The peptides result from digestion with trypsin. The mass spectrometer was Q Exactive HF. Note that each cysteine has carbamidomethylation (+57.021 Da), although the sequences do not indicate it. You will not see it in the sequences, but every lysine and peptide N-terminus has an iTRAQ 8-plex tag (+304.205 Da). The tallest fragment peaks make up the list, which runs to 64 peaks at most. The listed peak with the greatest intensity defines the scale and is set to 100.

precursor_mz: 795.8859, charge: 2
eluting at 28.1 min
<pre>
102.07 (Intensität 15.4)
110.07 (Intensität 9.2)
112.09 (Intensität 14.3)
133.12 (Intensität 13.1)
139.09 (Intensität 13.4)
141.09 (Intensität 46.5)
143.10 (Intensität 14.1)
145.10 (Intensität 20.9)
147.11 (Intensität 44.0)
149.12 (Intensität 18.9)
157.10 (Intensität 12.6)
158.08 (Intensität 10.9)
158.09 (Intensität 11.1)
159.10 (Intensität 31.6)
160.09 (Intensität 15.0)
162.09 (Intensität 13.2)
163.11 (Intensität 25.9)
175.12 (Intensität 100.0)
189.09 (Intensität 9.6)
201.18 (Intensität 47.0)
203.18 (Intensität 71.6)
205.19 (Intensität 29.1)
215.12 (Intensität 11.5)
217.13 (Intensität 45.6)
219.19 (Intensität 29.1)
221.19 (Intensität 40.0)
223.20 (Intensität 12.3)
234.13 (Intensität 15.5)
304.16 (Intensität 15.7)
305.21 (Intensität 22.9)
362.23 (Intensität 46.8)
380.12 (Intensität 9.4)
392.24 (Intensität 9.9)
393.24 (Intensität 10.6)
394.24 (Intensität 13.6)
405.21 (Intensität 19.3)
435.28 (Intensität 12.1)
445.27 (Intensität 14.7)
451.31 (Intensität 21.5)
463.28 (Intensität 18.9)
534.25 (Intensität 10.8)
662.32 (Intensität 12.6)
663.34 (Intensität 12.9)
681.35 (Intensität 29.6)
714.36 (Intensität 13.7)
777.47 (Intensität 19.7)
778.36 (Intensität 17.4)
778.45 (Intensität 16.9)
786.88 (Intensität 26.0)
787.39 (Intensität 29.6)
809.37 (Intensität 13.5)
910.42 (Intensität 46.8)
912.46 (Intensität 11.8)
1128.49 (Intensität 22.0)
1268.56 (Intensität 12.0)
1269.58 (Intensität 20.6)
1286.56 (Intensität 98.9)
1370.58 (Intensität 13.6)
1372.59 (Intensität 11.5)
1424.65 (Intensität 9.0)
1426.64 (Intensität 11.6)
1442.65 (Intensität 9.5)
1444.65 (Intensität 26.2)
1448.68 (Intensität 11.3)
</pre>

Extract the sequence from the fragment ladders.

Precursor (2+) at m/z 795.8859: neutral mass 1589.757 Da.

With water plus a proton (19.018) as the starting point, the y ladder from the C-terminus reads:
y1 175.12: +156.10 = R
y2 304.16: +129.04 = E
y3 405.21: +101.05 = T
y4 534.25: +129.04 = E
y5 662.32: +128.07 = Q
y6 809.37: +147.05 = F
y7 910.42: +101.05 = T
y? 1128.49: +218.07 = a gap that may be A + M(+15.99), or M + S (this step gives no order)
Last y ion to whole peptide (MH+): 462.27 = a gap that may be A + S, or G + T, after taking off the terminal +304.21 (this step gives no order)

Take a proton (1.007) as the start and read the b series from the N-terminus:
b1 362.23: +361.22 = G with the terminal +304.21
b2 463.28: +101.05 = T
b? 681.35: +218.07 = a gap that may be A + M(+15.99), or M + S (this step gives no order)

Together the steps give GT<gap 218.07>TFQETER, with each open stretch written as its mass.

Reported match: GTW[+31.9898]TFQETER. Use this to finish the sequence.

W[+31.9898] accounts for the 218.07 gap (calc. 218.069).
Peptide mass: 1589.763 Da (calculated).

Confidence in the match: good, 90%
Peak labels: 112.09 imm R-NH3 | 158.09 y1-NH3 | 175.12 y1 | 304.16 y2 | 362.23 b1 | 405.21 y3 | 435.28 a2 | 445.27 b2-H2O | 463.28 b2 | 534.25 y4 | 662.32 y5 | 663.34 b3-H2O | 681.35 b3 | 786.88 prec-H2O++ | 809.37 y6 | 910.42 y7 | 1128.49 y8